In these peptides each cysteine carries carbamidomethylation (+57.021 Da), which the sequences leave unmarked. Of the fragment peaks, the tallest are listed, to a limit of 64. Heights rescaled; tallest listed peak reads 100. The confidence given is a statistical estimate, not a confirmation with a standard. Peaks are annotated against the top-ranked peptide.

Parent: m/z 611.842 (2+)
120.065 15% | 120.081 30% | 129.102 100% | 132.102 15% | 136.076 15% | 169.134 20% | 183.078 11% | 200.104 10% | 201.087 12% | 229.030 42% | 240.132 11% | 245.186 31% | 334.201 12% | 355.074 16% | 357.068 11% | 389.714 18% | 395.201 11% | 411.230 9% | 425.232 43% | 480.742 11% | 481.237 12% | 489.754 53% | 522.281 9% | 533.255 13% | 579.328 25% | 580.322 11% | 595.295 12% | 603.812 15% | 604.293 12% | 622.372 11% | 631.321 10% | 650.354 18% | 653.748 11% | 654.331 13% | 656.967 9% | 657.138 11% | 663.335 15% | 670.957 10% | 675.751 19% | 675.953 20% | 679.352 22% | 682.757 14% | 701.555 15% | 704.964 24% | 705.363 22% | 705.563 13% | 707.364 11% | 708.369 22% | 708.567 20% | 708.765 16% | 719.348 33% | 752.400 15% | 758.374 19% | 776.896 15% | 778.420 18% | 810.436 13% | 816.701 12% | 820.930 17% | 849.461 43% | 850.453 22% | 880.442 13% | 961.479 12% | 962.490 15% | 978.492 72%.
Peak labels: y1 = 132.102, y2 = 245.186, b3 = 395.201, b5 = 579.328, b7 = 778.420, b7(2+) = 389.714, b8 = 849.461, b8(2+) = 425.232, b9 = 978.492, b9(2+) = 489.754, b2-H2O = 240.132, b9-NH3 = 961.479, b9-NH3(2+) = 481.237
Rank 1: KEHALAQAELL
Certainty: very high, 99%
Competing matches: none found
Chemical formula: C54H91N15O17; Explained intensity: 29%; Bonds covered: 6 of 10; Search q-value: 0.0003; Protein match: Secretory carrier-associated membrane protein 1 (SCAMP1, O15126); Location: 78-88; Protein's organism: Homo sapiens; Precursor neutral mass: 1221.669 Da

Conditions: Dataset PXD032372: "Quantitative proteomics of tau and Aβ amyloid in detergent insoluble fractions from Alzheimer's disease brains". The biological material was derived from Homo sapiens. Conditions of this sample: material: frontal cortex; clinical group: Alzheimer's disease. Digest: Lys-N. Data were collected with HCD fragmentation on Orbitrap Eclipse.